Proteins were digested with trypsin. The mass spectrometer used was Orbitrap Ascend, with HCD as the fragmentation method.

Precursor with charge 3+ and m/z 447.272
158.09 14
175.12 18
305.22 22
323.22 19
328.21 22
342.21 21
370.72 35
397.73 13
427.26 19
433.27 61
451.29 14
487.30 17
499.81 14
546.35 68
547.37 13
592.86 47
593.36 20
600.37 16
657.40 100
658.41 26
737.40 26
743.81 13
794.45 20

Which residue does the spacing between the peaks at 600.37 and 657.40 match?
The spacing of 57.03 matches glycine (G), whose residue mass is 57.02.

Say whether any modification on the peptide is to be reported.
Yes, the peptide carries a TMTpro tag on the N-terminus.

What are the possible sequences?
1. [TMTpro]-QLHGLLQAR - near certain, 99%

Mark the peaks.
[(175.12, "y1"), (487.30, "y4"), (600.37, "y5"), (657.40, "y6"), (794.45, "y7"), (397.73, "y7^2"), (433.27, "b1"), (546.35, "b2"), (342.21, "b3^2"), (370.72, "b4^2"), (427.26, "b5^2"), (158.09, "y1-17")]

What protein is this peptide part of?
Multiple inositol polyphosphate phosphatase 1 (MINPP1, Q9UNW1, Homo sapiens), residues 104 to 112; it is shared, with other genes numbering 1.